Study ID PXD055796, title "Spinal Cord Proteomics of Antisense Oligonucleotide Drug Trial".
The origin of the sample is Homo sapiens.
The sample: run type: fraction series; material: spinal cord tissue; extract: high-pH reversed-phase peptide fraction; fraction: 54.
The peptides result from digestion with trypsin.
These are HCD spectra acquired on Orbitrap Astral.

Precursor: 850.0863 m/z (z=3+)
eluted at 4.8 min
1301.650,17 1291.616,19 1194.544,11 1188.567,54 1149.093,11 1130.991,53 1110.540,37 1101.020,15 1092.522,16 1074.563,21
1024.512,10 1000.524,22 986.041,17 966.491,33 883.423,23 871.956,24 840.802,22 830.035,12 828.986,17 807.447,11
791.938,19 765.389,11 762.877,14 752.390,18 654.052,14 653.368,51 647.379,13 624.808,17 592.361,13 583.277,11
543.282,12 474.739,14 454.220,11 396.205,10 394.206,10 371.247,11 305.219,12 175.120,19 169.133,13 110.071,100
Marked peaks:
y1+ 175.120
y3+ 371.247
y6+ 653.368
y10+ 1188.567
y11+ 1301.650
b3+ 592.361
b4+ 752.390
b6+ 966.491
b8+ 1110.540
y7-NH3+ 765.389
b8-H2O+ 1092.522
imm H 110.071
Candidate: [+304.2071]-SSLC[+57.0215]VN[+0.9840]GSHIYNEEPQGPVR - 90%
Modifications: a TMTpro tag on the N-terminus, carbamidomethylation on C4 and deamidation on N6; Elemental formula: C102[13C]7H171N29[15N]2O37S; Calculated mass: 2547.2348 Da; Cleavages seen: 9 of 19; Protein: Rab11 family-interacting protein 5 (RAB11FIP5, Q9BXF6); Location: 334-353; Measured neutral mass: 2547.237 Da; Residues the ladder does not order: S1-L3, V5-N6, G7-S8, Y11-E14, P15-G17, P18-V19